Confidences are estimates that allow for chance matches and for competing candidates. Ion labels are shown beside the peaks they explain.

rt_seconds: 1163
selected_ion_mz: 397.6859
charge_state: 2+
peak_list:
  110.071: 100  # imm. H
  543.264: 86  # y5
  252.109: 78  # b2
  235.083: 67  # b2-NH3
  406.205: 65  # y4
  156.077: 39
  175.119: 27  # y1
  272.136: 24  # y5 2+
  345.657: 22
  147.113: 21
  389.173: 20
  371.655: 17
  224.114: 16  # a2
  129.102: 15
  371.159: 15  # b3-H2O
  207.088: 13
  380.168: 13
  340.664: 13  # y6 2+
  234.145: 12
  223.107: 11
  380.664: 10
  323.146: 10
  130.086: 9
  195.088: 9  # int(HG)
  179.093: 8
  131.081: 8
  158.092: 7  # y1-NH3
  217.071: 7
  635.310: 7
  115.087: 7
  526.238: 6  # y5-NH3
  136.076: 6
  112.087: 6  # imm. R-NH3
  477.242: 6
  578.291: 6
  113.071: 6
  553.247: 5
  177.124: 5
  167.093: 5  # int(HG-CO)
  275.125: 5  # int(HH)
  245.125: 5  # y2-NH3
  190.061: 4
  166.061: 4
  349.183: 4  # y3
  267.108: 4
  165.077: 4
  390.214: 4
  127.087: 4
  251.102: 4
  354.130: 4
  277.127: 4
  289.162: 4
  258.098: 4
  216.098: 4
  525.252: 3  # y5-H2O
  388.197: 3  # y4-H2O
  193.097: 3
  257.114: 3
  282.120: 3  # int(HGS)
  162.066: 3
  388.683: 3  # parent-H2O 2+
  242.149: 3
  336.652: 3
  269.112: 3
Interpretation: NHHGSSR, 0.98
Modifications: none
Elemental formula: C30H47N15O11
Source protein: Filaggrin (FLG, P20930)
Organism: Homo sapiens
Precursor neutral mass: 793.357 Da

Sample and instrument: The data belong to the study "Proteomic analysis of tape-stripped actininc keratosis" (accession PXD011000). The biological material was derived from Homo sapiens. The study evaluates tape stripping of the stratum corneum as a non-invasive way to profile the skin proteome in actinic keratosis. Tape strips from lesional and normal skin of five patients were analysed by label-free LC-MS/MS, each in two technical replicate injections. Sample conditions: material: skin stratum corneum (tape strip); clinical group: normal skin. Digestion was done with trypsin. The fragmentation method was HCD, and the measurements were made on Q Exactive.